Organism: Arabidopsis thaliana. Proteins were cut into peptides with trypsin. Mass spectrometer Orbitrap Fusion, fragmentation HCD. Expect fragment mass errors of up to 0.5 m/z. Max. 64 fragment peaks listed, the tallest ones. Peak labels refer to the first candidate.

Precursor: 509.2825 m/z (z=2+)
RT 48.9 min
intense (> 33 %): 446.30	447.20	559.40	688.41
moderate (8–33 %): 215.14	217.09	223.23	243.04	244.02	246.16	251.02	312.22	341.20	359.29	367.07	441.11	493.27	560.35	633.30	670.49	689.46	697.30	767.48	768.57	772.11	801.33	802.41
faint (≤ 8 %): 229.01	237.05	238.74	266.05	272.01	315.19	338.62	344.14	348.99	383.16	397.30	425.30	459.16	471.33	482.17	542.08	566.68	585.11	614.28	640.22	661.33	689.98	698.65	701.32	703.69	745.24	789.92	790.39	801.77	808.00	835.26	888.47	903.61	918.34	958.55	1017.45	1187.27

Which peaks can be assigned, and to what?
246.16 [y2], 359.29 [y3], 446.30 [y4], 559.40 [y5], 688.41 [y6], 888.47 [y8], 217.09 [b2], 459.16 [b4], 341.20 [y3-H2O], 670.49 [y6-H2O], 312.22 [b3-H2O], 560.35 [y5 isotope], 689.46 [y6 isotope]

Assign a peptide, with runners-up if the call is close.
ESLEISIAR
Chance of being right: 0.99